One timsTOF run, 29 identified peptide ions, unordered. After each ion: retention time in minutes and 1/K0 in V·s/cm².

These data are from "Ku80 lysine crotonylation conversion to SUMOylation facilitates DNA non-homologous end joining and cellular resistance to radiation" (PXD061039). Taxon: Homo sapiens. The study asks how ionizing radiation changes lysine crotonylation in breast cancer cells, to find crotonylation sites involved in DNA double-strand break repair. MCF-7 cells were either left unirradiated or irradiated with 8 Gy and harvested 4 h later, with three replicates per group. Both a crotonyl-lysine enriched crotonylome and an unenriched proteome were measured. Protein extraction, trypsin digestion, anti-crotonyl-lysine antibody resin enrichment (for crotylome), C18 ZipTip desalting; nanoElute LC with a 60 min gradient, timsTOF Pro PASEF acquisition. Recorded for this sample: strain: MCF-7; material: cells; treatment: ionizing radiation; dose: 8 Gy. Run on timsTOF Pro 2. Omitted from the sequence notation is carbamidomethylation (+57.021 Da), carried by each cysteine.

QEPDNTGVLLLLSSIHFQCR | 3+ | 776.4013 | 58.0 min | 1.077
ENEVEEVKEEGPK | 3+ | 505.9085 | 16.7 min | 0.852
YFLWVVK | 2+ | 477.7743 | 51.4 min | 0.825
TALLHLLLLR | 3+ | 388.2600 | 52.8 min | 0.797
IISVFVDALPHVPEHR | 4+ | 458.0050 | 45.9 min | 0.780
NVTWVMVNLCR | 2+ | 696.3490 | 48.8 min | 0.994
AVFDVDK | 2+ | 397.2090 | 24.8 min | 0.755
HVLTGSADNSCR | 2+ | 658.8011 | 10.7 min | 0.941
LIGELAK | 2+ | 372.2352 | 24.9 min | 0.789
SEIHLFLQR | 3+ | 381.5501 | 35.4 min | 0.740
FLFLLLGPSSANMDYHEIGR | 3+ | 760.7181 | 57.8 min | 0.959
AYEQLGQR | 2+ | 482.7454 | 15.5 min | 0.838
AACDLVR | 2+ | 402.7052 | 16.8 min | 0.766
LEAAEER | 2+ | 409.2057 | 11.0 min | 0.778
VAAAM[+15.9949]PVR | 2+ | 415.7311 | 20.6 min | 0.786
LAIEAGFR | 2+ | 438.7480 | 33.3 min | 0.788
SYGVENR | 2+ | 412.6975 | 12.2 min | 0.792
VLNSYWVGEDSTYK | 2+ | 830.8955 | 37.4 min | 1.046
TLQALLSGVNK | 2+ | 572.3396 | 41.0 min | 0.934
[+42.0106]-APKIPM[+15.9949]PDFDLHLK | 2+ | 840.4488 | 51.8 min | 1.128
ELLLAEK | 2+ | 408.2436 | 29.6 min | 0.776
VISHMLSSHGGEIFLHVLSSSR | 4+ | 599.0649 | 41.9 min | 0.900
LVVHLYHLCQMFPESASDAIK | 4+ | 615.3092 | 45.5 min | 0.902
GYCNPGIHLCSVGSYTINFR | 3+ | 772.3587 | 44.1 min | 0.949
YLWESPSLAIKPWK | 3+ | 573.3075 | 47.8 min | 0.892
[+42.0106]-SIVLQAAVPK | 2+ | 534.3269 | 31.1 min | 0.924
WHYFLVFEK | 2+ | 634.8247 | 47.3 min | 0.963
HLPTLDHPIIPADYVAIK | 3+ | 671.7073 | 44.4 min | 0.913
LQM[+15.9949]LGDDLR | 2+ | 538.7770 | 16.6 min | 0.895